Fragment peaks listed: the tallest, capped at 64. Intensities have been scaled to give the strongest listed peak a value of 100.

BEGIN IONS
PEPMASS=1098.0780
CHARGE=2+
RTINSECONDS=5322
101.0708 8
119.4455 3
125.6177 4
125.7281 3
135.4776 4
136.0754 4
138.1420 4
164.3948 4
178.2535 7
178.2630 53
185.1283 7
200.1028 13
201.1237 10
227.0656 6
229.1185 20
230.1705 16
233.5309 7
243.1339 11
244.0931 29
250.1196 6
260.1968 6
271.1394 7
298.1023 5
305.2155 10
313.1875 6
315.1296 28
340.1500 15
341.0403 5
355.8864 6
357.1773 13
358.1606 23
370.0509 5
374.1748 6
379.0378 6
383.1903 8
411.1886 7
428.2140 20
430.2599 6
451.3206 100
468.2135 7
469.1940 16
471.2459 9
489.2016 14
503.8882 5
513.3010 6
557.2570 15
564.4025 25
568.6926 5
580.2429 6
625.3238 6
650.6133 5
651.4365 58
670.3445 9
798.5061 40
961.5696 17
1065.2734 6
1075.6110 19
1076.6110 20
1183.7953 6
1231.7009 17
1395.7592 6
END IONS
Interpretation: IAQDLEMYGVNYFSIK[TMTpro] - secure
Precursor mass error: +5.0 ppm
Matched intensity: 68%
Bond coverage: 11 of 15
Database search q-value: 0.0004
Observed mass: 2194.141 Da
Order not fixed by the main ion series: I1-A2, L5-E6, M7-Y8, G9-V10
Matched peaks: 451.3206 y1+, 564.4025 y2+, 651.4365 y3+, 798.5061 y4+, 961.5696 y5+, 1075.6110 y6+, 1231.7009 y8+, 185.1283 b2+, 313.1875 b3+, 428.2140 b4+, 670.3445 b6+, 411.1886 b4-NH3+, 200.1028 int(AQ), 201.1237 int(SI), 229.1185 int(DL), 243.1339 int(LE), 244.0931 int(QD), 271.1394 int(GVN), 315.1296 int(AQD), 340.1500 int(DLE-H2O), 357.1773 int(QDL), 358.1606 int(DLE), 374.1748 int(LEM), 489.2016 int(DLEM), 101.0708 imm Q, 136.0754 imm Y, 305.2155 intact tag, 1076.6110 y6+ 13C

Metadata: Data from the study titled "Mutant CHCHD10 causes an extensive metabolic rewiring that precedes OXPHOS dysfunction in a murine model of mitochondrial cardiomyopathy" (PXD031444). The sample was prepared from Mus musculus. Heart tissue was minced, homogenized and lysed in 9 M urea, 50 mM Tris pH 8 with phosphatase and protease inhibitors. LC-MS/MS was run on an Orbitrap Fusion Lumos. Conditions of this sample: material: heart. Enzyme used for proteolysis: trypsin. Tandem mass spectra were obtained on Orbitrap Fusion Lumos by means of HCD fragmentation.